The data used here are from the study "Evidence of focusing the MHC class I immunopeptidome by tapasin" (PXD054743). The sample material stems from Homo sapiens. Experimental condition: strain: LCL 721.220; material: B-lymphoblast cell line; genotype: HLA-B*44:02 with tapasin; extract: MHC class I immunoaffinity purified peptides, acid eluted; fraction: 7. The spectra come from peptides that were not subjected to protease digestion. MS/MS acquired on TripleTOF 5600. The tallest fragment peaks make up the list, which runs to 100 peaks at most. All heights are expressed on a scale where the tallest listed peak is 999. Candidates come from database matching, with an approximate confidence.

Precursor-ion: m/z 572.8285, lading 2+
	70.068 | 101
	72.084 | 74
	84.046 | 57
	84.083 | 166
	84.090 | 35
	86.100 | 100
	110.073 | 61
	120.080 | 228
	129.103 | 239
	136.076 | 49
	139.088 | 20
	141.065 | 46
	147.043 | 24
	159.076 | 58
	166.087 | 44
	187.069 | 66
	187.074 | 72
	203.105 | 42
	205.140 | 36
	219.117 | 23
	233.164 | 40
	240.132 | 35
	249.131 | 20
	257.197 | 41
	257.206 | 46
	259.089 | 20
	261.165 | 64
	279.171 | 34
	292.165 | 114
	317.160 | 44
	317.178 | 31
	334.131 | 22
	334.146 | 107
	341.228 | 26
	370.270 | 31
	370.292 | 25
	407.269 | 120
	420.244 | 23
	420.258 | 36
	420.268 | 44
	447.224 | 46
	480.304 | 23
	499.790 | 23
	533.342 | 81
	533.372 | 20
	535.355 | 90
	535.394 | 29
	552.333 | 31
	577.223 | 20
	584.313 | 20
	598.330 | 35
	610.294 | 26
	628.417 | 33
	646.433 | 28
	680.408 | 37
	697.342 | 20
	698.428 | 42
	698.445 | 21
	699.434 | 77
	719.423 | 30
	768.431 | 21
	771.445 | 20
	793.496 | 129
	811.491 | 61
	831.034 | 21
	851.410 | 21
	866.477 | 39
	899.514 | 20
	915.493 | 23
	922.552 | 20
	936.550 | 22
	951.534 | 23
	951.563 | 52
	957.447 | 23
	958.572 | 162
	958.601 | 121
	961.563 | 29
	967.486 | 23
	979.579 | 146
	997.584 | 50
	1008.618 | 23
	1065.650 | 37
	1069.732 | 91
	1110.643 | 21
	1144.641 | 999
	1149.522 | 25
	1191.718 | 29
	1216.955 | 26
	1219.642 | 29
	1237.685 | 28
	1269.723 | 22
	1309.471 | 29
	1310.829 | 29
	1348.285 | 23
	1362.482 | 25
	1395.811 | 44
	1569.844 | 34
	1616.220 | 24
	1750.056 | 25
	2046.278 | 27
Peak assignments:
m/z 166.087: y1
m/z 279.171: y2
m/z 407.269: y3
m/z 535.355: y4
m/z 698.428: y5
m/z 958.572: y7
m/z 187.069: b2
m/z 334.146: b3
m/z 447.224: b4
m/z 610.294: b5
m/z 866.477: b7
m/z 979.579: b8
m/z 961.563: b8-H2O
m/z 159.076: a2
m/z 951.563: a8
m/z 1144.641: precursor
m/z 84.046: imm(E-H2O)
m/z 120.080: imm(F)
m/z 136.076: imm(Y)
Peptide matches:
* GEFLYKKLF 99%
Modified residues: none; Chemical formula: C58H85N11O13; Calculated mass: 1143.6328 Da; Error: +8.4 ppm; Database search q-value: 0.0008; Source protein: Cohesin subunit SA-2 (STAG2, Q8N3U4); Protein positions: 429-437; Taxon: Homo sapiens; Order not shown by the fragments: G1-E2